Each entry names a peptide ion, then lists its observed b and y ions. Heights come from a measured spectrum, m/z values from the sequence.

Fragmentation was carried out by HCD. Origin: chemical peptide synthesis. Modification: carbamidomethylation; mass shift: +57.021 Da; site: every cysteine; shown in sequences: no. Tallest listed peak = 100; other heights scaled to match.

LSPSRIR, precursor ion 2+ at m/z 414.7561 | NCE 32
175.119=20 = y1
201.123=13 = b2
266.172=1 = y4(2+)
288.203=4 = y2
314.698=100 = y5(2+)
358.214=55 = y6(2+)
444.304=1 = y3
531.336=4 = y4
541.309=9 = b5
628.389=34 = y5
654.393=4 = b6
715.421=11 = y6

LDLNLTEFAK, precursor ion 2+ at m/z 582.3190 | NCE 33
147.113=18 = y1
218.150=20 = y2
229.118=78 = b2
342.202=10 = b3
365.218=49 = y3
456.245=11 = b4
494.261=31 = y4
595.309=86 = y5
708.393=75 = y6
822.436=100 = y7
935.520=76 = y8
946.488=5 = b8
1050.547=65 = y9

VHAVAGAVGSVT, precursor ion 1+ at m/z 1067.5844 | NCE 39
237.135=64 = b2
308.172=100 = b3
407.240=12 = b4
478.277=5 = b5
535.299=9 = b6
606.336=11 = b7
705.404=1 = b8

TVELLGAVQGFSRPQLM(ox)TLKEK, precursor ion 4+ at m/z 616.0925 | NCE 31
147.113=39 = y1
201.123=100 = b2
330.166=16 = b3
443.250=10 = b4
560.303=9 = y14(3+)
593.326=15 = y15(3+)
673.707=16 = y18(3+)
673.877=10 = y11(2+)
684.393=13 = b7
747.411=19 = y12(2+)
772.419=8 = b21(3+)
775.922=97 = y13(2+)
792.431=16 = b15(2+)
839.951=66 = y14(2+)
889.485=22 = y15(2+)
925.004=11 = y16(2+)
953.514=34 = y17(2+)
1010.056=11 = y18(2+)
1103.613=8 = y9

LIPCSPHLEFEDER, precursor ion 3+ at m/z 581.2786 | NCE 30
175.119=7 = y1
227.175=12 = b2
304.162=30 = y2
419.188=3 = y3
524.268=2 = b9(2+)
537.746=16 = y8(2+)
586.273=13 = y9(2+)
629.789=11 = y10(2+)
695.299=14 = y5
709.804=19 = y11(2+)
758.330=100 = y12(2+)
824.342=19 = y6
937.426=15 = y7
1074.485=6 = y8
1171.538=15 = y9
1258.570=7 = y10

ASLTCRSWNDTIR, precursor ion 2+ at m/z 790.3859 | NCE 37
159.076=14 = b2
175.119=100 = y1
288.203=11 = y2
389.251=88 = y3
504.278=8 = y4
618.321=8 = y5
804.400=14 = y6
891.432=40 = y7
962.451=14 = b8
1191.521=72 = b10
1292.569=26 = b11

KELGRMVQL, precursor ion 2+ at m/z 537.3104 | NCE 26
132.102=8 = y1
258.145=9 = b2
260.160=16 = y2
359.229=2 = y3
371.229=7 = b3
407.734=7 = b7(2+)
471.763=84 = b8(2+)
584.352=2 = b5
703.392=27 = y6
715.392=4 = b6
814.460=35 = b7
816.476=92 = y7
942.519=8 = b8
945.519=100 = y8

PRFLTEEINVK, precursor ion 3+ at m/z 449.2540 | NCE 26
147.113=44 = y1
201.118=21 = b3(2+)
246.181=13 = y2
254.161=15 = b2
257.660=28 = b4(2+)
308.184=23 = b5(2+)
360.224=34 = y3
366.200=10 = y6(2+)
372.706=15 = b6(2+)
401.230=25 = b3
416.724=17 = y7(2+)
473.308=41 = y4
514.314=74 = b4
602.351=100 = y5
624.851=16 = y10(2+)
731.393=67 = y6
744.404=17 = b6
832.441=20 = y7
873.446=11 = b7